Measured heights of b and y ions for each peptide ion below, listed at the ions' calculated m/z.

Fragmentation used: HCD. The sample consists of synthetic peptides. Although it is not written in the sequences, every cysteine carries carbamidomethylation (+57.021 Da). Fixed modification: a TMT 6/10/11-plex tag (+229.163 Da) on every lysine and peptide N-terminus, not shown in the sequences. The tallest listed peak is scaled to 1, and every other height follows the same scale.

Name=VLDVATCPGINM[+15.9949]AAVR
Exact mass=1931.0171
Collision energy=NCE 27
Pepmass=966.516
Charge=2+
m/z | int | Ion
175.119 | 0.19 | y1
274.187 | 0.03 | y2
329.239 | 0.53 | b1
345.224 | 0.02 | y3
416.262 | 0.05 | y4
442.323 | 0.30 | b2
557.350 | 1.00 | b3
656.418 | 0.34 | b4
677.340 | 0.05 | y6
727.455 | 0.30 | b5
790.424 | 0.02 | y7
828.503 | 0.16 | b6
847.445 | 0.02 | y8
944.498 | 0.33 | y9
988.534 | 0.26 | b7
1104.529 | 0.07 | y10
1205.577 | 0.09 | y11
1255.692 | 0.03 | b10
1276.614 | 0.07 | y12
1375.682 | 0.12 | y13
1490.709 | 0.02 | y14
1603.793 | 0.03 | y15
END

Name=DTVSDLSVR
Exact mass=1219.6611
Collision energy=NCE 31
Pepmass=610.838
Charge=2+
m/z | int | Ion
175.119 | 0.41 | y1
274.187 | 0.02 | y2
345.197 | 0.15 | b1
361.219 | 0.03 | y3
446.245 | 0.08 | b2
474.303 | 0.79 | y4
545.313 | 0.09 | b3
589.330 | 0.15 | y5
632.345 | 0.07 | b4
676.362 | 0.07 | y6
747.372 | 1.00 | b5
775.431 | 0.06 | y7
860.456 | 0.16 | b6
876.479 | 0.22 | y8
947.488 | 0.27 | b7
1046.557 | 0.13 | b8
END

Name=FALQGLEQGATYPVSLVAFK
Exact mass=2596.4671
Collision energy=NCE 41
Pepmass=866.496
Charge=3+
m/z | int | Ion
376.276 | 0.81 | y1
377.239 | 0.16 | b1
448.276 | 0.35 | b2
523.344 | 0.64 | y2
561.360 | 0.45 | b3
594.381 | 0.85 | y3
689.418 | 0.55 | b4
693.450 | 0.43 | y4
746.440 | 1.00 | b5
806.534 | 0.13 | y5
859.524 | 0.61 | b6
893.566 | 0.26 | y6
988.567 | 0.52 | b7
992.634 | 0.06 | y7
1089.687 | 0.37 | y8
1116.625 | 0.14 | b8
1173.646 | 0.11 | b9
1244.684 | 0.09 | b10
1252.750 | 0.03 | y9
1345.731 | 0.07 | b11
END

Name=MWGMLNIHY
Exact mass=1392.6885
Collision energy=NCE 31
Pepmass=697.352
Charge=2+
m/z | int | Ion
182.081 | 0.01 | y1
319.140 | 0.38 | y2
330.179 | 0.01 | y5(2+)
361.211 | 0.05 | b1
432.224 | 0.02 | y3
546.267 | 0.02 | y4
547.290 | 0.04 | b2
604.311 | 0.07 | b3
606.815 | 0.12 | b8(2+)
659.351 | 0.01 | y5
735.352 | 0.28 | b4
847.413 | 0.02 | y7
848.436 | 0.25 | b5
962.479 | 1.00 | b6
1033.492 | 0.03 | y8
1075.563 | 0.59 | b7
END

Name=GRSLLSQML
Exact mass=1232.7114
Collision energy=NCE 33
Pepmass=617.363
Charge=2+
m/z | int | Ion
132.102 | 0.12 | y1
263.142 | 0.27 | y2
322.208 | 0.05 | b4(2+)
378.750 | 0.12 | b5(2+)
391.201 | 0.03 | y3
422.266 | 0.15 | b6(2+)
443.293 | 0.03 | b2
478.233 | 0.01 | y4
486.295 | 1.00 | b7(2+)
530.325 | 0.02 | b3
551.816 | 0.93 | b8(2+)
643.409 | 0.03 | b4
756.493 | 0.06 | b5
843.525 | 0.06 | b6
947.534 | 0.01 | y8
971.584 | 0.19 | b7
END

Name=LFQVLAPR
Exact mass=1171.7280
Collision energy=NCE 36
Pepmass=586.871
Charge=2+
m/z | int | Ion
175.119 | 0.30 | y1
272.172 | 0.30 | y2
343.209 | 0.14 | y3
343.254 | 0.51 | b1
456.293 | 0.16 | y4
490.323 | 0.25 | b2
555.361 | 0.15 | y5
618.381 | 0.80 | b3
683.420 | 0.20 | y6
717.450 | 1.00 | b4
901.571 | 0.53 | b6
END

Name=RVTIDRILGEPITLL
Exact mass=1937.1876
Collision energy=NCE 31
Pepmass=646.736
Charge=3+
m/z | int | Ion
132.102 | 0.16 | y1
245.186 | 0.35 | y2
346.234 | 0.04 | y3
386.271 | 0.01 | b1
407.753 | 0.05 | b5(2+)
598.887 | 0.02 | b8(2+)
627.398 | 0.04 | b9(2+)
691.919 | 0.31 | b10(2+)
740.446 | 0.09 | b11(2+)
796.988 | 0.69 | b12(2+)
814.498 | 0.07 | b5
847.512 | 1.00 | b13(2+)
904.054 | 0.32 | b14(2+)
END

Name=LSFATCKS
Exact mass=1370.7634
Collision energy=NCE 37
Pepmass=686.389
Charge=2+
m/z | int | Ion
343.254 | 1.00 | b1
430.286 | 0.74 | b2
463.308 | 0.34 | y2
577.355 | 0.54 | b3
623.338 | 0.46 | y3
633.868 | 0.22 | b7(2+)
648.392 | 0.56 | b4
724.386 | 0.56 | y4
749.440 | 0.30 | b5
795.423 | 0.50 | y5
909.470 | 0.12 | b6
942.492 | 0.33 | y6
1029.524 | 0.68 | y7
END

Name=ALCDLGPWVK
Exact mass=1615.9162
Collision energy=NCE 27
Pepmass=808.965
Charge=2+
m/z | int | Ion
301.207 | 0.32 | b1
376.276 | 0.69 | y1
414.291 | 0.28 | b2
475.344 | 0.21 | y2
574.322 | 0.13 | b3
661.423 | 0.03 | y3
689.349 | 1.00 | b4
758.476 | 0.36 | y4
802.433 | 0.40 | b5
815.498 | 0.48 | y5
859.455 | 0.37 | b6
928.582 | 0.65 | y6
956.507 | 0.02 | b7
1043.609 | 0.14 | y7
1142.587 | 0.16 | b8
1203.639 | 0.19 | y8
1241.655 | 0.28 | b9
1316.723 | 0.17 | y9
END

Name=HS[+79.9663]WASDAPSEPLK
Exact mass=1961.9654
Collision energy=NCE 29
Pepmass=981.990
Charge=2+
m/z | int | Ion
367.229 | 0.46 | b1
376.276 | 0.50 | y1
489.360 | 0.03 | y2
534.227 | 0.04 | b2
586.413 | 1.00 | y3
622.340 | 0.28 | y10(2+)
715.455 | 0.08 | y4
791.344 | 0.08 | b4
802.487 | 0.06 | y5
899.540 | 0.53 | y6
970.577 | 0.72 | y7
993.403 | 0.20 | b6
1064.440 | 0.09 | b7
1085.604 | 0.07 | y8
1172.636 | 0.14 | y9
1243.673 | 0.14 | y10
1377.567 | 0.04 | b10
1429.752 | 0.15 | y11
END

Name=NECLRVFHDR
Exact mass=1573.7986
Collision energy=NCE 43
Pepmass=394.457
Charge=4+
m/z | int | Ion
175.119 | 1.00 | y1
214.106 | 0.16 | y3(2+)
287.640 | 0.02 | y4(2+)
290.146 | 0.56 | y2
344.213 | 0.62 | b1
415.225 | 0.06 | y6(2+)
427.205 | 0.30 | y3
429.227 | 0.03 | b8(3+)
451.739 | 0.49 | b5(2+)
471.767 | 0.08 | y7(2+)
473.256 | 0.29 | b2
501.274 | 0.06 | b6(2+)
551.782 | 0.03 | y8(2+)
574.273 | 0.17 | y4
633.286 | 0.16 | b3
673.342 | 0.10 | y5
746.370 | 0.08 | b4
END

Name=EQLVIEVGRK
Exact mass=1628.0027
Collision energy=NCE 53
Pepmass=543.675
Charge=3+
m/z | int | Ion
295.203 | 0.02 | y3(2+)
344.737 | 0.07 | y4(2+)
359.213 | 0.56 | b1
376.276 | 0.29 | y1
465.800 | 0.01 | y6(2+)
487.271 | 1.00 | b2
589.398 | 0.02 | y3
600.355 | 0.53 | b3
688.467 | 0.03 | y4
699.424 | 0.22 | b4
812.508 | 0.03 | b5
817.509 | 0.02 | y5
930.593 | 0.03 | y6
941.551 | 0.02 | b6
1029.662 | 0.03 | y7
1097.640 | 0.01 | b8
END

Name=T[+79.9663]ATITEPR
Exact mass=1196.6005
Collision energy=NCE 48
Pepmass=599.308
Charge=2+
m/z | int | Ion
175.119 | 0.59 | y1
272.172 | 1.00 | y2
401.214 | 0.02 | y3
411.184 | 0.03 | b1
502.262 | 0.05 | y4
583.269 | 0.01 | b3
615.346 | 0.03 | y5
716.394 | 0.03 | y6
787.431 | 0.04 | y7
END